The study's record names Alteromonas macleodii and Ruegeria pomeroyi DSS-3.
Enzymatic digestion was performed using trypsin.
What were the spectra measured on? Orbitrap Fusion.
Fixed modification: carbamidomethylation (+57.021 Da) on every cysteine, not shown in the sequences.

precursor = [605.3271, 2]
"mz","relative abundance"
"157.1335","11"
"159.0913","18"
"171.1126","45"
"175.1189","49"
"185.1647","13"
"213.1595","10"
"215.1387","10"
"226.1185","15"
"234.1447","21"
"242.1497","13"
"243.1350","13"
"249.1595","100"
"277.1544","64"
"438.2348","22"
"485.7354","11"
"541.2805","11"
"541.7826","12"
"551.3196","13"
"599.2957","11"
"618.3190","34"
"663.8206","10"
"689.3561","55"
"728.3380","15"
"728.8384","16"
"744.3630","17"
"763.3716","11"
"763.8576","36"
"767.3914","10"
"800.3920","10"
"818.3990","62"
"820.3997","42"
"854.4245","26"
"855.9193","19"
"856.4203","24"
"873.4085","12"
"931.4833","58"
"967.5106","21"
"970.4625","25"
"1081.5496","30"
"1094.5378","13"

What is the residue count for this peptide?
11 residues long.

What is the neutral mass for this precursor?
First m/z − 1.00728, then × 2: 1208.640 Da.

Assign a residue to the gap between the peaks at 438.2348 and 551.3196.
Observed difference: 113.0848. Matching residue: leucine or isoleucine (L/I). Residue mass: 113.0841.

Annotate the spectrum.
y2 at 234.1447; y4 at 438.2348; y5 at 551.3196; y7 at 767.3914; y8 at 854.4245; y9 at 967.5106; y10 at 1081.5496; y10^2 at 541.2805; b2-NH3 at 226.1185; y10^2 iso1 at 541.7826

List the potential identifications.
KNLSSELGFSK
Confidence in the match: confident, 99%
Another precursor seems to contribute: IYIEAGSGIER, charge 2, m/z 604.32; its peaks: y1 at 175.1189; b2 at 277.1544; y6 at 618.3190; y7 at 689.3561; y8 at 818.3990; y9 at 931.4833